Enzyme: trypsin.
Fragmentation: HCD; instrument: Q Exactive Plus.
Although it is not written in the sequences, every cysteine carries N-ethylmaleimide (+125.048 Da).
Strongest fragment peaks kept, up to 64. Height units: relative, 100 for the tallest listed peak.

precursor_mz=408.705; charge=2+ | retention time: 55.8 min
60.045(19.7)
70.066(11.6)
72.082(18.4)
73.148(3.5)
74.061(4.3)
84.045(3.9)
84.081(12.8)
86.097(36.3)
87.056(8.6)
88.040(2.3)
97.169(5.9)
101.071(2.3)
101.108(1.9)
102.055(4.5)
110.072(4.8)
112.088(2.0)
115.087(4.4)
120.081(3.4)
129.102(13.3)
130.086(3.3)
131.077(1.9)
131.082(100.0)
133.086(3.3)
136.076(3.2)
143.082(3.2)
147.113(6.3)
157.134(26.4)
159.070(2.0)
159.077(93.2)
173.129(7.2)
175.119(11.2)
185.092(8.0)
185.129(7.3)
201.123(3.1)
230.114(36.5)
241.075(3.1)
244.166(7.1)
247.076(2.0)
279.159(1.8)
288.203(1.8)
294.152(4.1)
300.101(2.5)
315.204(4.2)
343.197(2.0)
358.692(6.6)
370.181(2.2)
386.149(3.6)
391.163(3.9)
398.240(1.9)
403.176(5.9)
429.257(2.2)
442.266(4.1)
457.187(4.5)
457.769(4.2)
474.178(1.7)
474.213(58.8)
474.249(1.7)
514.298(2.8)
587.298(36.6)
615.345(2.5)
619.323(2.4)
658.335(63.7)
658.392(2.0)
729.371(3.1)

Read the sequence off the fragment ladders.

Precursor at m/z 408.705 and 2+, hence neutral mass 815.395 Da.

Stepping through the y ions from the C-terminus, beginning from water plus a proton (19.018):
y1 175.119: +156.101 = R
y2 403.176: +228.057 = C(+125.05)
y3 474.213: +71.037 = A
y4 587.298: +113.085 = L/I
y5 658.335: +71.037 = A
y6 729.371: +71.036 = A
MH+ - last y ion: 87.03 = S

b series, read from the N-terminus, beginning at a proton (1.007):
b2 159.077: +158.070 = perhaps A + S, or G + T (order unknown)
b3 230.114: +71.037 = A
b4 343.197: +113.083 = L/I
Last b ion to MH+ minus water: 455.20 = unidentified residues

matched_peptide = SAAIACR; calculated_mass = 815.396 Da. Note that the steps do not separate L from I.

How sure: confident
Annotation: a1 60.045, Imm-L/I 86.097, Imm-R-NH3 112.088, AA-CO internal 115.087, a2 131.082, AA internal 143.082, AI-CO internal 157.134, b2 159.077, y1 175.119, AI internal 185.129, b3 230.114, y4^2 294.152, AC internal 300.101, a4 315.204, b4 343.197, y2-NH3 386.149, y2 403.176, y3-NH3 457.187, y3 474.213, y4 587.298, y5 658.335, y6 729.371